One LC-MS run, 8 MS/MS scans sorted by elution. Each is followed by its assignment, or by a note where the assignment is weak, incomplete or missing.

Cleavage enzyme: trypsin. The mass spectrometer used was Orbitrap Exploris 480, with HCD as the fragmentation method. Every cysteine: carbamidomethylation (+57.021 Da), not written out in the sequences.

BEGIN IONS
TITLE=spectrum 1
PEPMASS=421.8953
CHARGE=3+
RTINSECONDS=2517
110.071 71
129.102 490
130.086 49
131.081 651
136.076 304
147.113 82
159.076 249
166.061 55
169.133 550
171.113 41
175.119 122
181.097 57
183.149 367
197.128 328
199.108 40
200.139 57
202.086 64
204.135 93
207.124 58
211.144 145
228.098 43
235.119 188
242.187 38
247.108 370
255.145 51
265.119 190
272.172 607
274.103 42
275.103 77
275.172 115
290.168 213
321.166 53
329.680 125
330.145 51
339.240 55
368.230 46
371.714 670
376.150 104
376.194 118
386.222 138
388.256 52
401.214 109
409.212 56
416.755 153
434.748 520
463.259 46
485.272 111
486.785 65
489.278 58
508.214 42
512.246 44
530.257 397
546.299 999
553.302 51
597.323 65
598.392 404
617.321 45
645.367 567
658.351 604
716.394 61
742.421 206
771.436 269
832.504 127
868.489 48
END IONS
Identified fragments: 147.113 [y1], 204.135 [y2], 275.172 [y3], 388.256 [y4], 598.392 [y6], 368.230 [y7^2+], 832.504 [y8], 416.755 [y8^2+], 553.302 [y11^2+], 159.076 [b2], 274.103 [b3], 129.102 [y1-H2O], 130.086 [y1-NH3], 486.785 [y10-H2O^2+], 131.081 [a2], 110.071 [immonium H]
Best candidate: SADGTPHPIIAGK
Assignment confidence: 99%
Modifications: none; Elemental formula: C55H90N16O18; Matched intensity: 22%; Backbone bonds with an ion: 9 of 12; Measured neutral mass: 1262.664 Da

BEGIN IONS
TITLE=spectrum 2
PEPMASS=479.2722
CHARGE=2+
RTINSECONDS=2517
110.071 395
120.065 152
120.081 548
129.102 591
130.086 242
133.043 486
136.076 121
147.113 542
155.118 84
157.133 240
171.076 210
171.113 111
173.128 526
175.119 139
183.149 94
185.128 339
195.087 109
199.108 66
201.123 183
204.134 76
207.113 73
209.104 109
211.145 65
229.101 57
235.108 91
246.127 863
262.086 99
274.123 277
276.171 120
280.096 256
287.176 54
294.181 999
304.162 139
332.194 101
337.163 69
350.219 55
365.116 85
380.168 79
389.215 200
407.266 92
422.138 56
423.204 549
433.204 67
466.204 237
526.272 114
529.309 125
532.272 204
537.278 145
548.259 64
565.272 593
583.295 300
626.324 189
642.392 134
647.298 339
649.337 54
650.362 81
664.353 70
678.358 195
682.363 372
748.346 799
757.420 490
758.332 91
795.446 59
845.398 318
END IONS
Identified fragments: 147.113 [y1], 529.309 [y4], 642.392 [y5], 757.420 [y6], 201.123 [b2], 129.102 [y1-H2O], 130.086 [y1-NH3], 173.128 [a2]
Best candidate: SLDIERPK
Assignment confidence: 65%
Measured neutral mass: 956.530 Da

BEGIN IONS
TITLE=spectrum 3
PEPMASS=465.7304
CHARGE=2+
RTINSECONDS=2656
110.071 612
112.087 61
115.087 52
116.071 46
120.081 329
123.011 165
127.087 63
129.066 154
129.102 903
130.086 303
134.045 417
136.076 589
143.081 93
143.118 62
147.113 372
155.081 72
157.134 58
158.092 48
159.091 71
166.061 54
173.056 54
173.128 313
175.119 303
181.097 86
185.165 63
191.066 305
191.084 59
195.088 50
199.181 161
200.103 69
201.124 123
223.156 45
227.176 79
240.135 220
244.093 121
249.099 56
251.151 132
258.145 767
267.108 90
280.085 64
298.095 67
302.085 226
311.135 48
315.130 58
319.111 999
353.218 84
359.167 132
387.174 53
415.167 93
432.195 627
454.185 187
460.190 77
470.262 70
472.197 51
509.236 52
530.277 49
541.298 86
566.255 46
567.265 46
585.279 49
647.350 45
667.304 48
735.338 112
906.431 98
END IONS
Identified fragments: 134.045 [y1], 191.066 [y2], 227.176 [b2], 470.262 [b4], 541.298 [b5], 173.056 [y2-H2O], 244.093 [y3-H2O], 199.181 [a2]
Best candidate: LLDQAQAGD
Assignment confidence: 80%
Measured neutral mass: 929.446 Da

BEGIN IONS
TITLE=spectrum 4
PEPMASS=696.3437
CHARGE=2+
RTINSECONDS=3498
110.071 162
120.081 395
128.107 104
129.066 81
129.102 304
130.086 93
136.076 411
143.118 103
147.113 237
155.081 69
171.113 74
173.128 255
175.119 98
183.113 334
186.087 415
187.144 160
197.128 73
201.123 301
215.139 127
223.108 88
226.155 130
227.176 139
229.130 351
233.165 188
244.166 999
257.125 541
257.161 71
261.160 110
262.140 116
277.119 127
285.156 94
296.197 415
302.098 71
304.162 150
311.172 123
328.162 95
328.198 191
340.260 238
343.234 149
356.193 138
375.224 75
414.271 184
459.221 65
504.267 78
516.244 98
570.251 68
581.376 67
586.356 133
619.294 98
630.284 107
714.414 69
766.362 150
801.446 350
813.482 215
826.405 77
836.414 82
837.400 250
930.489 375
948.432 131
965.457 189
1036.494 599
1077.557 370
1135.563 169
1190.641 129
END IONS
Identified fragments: 147.113 [y1], 262.140 [y2], 375.224 [y3], 504.267 [y4], 619.294 [y5], 766.362 [y6], 837.400 [y7], 965.457 [y8], 1036.494 [y9], 1135.563 [y10], 129.066 [b2], 186.087 [b3], 257.125 [b4], 356.193 [b5], 129.102 [y1-H2O], 130.086 [y1-NH3], 948.432 [y8-NH3], 229.130 [a4], 328.198 [a5], 285.156 [int(GGAV)], 120.081 [immonium F]
Best candidate: AGGAVAQAFDQ(+0.98)IDK
Assignment confidence: 99%
Modifications: deamidation on Q11; Elemental formula: C60H94N16O22; Matched intensity: 38%; Backbone bonds with an ion: 12 of 13; Measured neutral mass: 1390.673 Da

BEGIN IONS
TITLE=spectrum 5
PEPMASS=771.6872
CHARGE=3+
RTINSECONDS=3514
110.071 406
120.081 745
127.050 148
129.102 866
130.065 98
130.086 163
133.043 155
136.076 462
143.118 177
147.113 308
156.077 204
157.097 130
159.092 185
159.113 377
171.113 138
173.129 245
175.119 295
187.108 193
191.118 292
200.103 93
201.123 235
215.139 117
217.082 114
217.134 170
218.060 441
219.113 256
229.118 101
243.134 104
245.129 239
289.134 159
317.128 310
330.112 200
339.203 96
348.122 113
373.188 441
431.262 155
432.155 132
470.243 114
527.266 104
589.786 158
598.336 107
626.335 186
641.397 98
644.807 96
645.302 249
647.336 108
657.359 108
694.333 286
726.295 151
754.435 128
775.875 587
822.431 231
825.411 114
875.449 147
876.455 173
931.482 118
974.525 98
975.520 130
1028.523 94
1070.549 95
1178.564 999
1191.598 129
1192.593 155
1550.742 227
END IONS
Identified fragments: 175.119 [y1], 694.333 [y5], 822.431 [y6], 1178.564 [y10], 589.786 [y10^2+], 1550.742 [y13], 775.875 [y13^2+], 825.411 [y14^2+], 218.060 [b2], 317.128 [b3], 432.155 [b4], 644.807 [y11-H2O^2+], 645.302 [y11-NH3^2+], 133.043 [a1], 289.134 [a3], 330.112 [int(DTM-H2O)], 348.122 [int(DTM)], 373.188 [int(PFQ)], 470.243 [int(PFQP)], 120.081 [immonium F], 136.076 [immonium Y]
Best candidate: CGVDTMVPFQPSGDKPVYCR
Assignment confidence: 90%
Modifications: only the fixed ones; Elemental formula: C99H153N27O31S3; Matched intensity: 46%; Backbone bonds with an ion: 9 of 19; Measured neutral mass: 2312.040 Da

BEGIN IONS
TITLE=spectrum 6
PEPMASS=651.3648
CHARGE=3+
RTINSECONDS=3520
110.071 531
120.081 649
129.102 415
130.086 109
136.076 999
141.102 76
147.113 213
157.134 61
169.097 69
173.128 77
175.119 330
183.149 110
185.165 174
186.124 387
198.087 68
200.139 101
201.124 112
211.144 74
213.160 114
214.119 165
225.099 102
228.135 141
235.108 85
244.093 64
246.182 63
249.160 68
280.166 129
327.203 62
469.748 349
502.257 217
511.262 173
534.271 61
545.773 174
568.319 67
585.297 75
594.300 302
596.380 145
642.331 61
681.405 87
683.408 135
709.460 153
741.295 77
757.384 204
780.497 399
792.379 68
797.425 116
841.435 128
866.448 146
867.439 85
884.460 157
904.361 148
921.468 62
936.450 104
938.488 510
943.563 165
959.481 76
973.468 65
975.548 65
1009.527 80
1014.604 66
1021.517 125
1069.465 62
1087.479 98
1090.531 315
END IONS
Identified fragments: 147.113 [y1], 568.319 [y5], 681.405 [y6], 841.435 [y7], 938.488 [y8], 469.748 [y8^2+], 1009.527 [y9], 186.124 [b2], 596.380 [b6], 709.460 [b7], 780.497 [b8], 943.563 [b9], 1014.604 [b10], 129.102 [y1-H2O], 130.086 [y1-NH3], 921.468 [y8-NH3], 169.097 [b2-NH3], 173.128 [int(SI-CO)], 200.139 [int(IN-CO)], 201.124 [int(SI)], 228.135 [int(IN)], 235.108 [int(AY)], 110.071 [immonium H], 136.076 [immonium Y]
Best candidate: KGPSIIIAYAPCINHGLK
Assignment confidence: 99%
Modifications: only the fixed ones; Elemental formula: C89H146N24O23S; Matched intensity: 50%; Backbone bonds with an ion: 10 of 17; Measured neutral mass: 1951.073 Da

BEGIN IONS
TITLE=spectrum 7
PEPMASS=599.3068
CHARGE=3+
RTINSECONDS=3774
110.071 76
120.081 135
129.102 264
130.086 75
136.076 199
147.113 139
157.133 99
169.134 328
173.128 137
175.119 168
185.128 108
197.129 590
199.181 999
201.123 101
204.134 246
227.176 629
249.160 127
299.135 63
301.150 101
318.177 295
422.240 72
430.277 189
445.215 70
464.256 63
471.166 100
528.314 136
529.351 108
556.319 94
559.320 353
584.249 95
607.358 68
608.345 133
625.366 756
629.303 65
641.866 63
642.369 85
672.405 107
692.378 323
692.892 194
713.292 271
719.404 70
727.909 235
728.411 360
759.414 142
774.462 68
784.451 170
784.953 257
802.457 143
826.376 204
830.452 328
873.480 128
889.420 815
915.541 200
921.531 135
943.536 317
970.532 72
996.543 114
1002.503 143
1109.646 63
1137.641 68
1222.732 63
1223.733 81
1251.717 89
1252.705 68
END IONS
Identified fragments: 175.119 [y1], 430.277 [y4], 559.320 [y5], 672.405 [y6], 873.480 [y8], 970.532 [y9], 471.166 [b4], 584.249 [b5], 713.292 [b6], 826.376 [b7], 110.071 [immonium H]
Best candidate: SMHDLELPSNIEAIAR
Assignment confidence: 90%
Modifications: none; Elemental formula: C76H126N22O26S; Matched intensity: 14%; Backbone bonds with an ion: 9 of 15; Measured neutral mass: 1794.899 Da

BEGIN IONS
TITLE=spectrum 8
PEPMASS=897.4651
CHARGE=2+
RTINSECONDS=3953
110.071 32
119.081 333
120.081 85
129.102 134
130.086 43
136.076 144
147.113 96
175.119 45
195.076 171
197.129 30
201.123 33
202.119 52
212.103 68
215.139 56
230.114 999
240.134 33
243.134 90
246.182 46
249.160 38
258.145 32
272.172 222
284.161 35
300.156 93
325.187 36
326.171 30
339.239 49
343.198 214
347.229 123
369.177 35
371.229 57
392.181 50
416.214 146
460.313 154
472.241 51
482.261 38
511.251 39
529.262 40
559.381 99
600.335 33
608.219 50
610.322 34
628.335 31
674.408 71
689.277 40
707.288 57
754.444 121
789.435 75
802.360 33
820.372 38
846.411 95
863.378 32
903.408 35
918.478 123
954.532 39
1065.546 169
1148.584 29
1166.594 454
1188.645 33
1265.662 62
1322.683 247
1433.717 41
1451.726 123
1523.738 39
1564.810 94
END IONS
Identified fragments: 147.113 [y1], 246.182 [y2], 347.229 [y3], 460.313 [y4], 559.381 [y5], 674.408 [y6], 789.435 [y7], 918.478 [y8], 1065.546 [y9], 1166.594 [y10], 1265.662 [y11], 1322.683 [y12], 1451.726 [y13], 1564.810 [y14], 230.114 [b2], 343.198 [b3], 472.241 [b4], 529.262 [b5], 628.335 [b6], 129.102 [y1-H2O], 130.086 [y1-NH3], 1148.584 [y10-H2O], 1433.717 [y13-H2O], 212.103 [b2-H2O], 325.187 [b3-H2O], 326.171 [b3-NH3], 511.251 [b5-H2O], 610.322 [b6-H2O], 202.119 [a2], 600.335 [a6], 197.129 [int(LT-H2O)], 201.123 [int(VT)], 215.139 [int(LT)], 240.134 [int(GVT-H2O)], 243.134 [int(LE)], 258.145 [int(GVT)], 300.156 [int(LEG)], 120.081 [immonium F]
Best candidate: TQLEGVTFEDDVLTVK
Assignment confidence: 99%
Modifications: none; Elemental formula: C79H128N18O29; Matched intensity: 68%; Backbone bonds with an ion: 14 of 15; Measured neutral mass: 1792.916 Da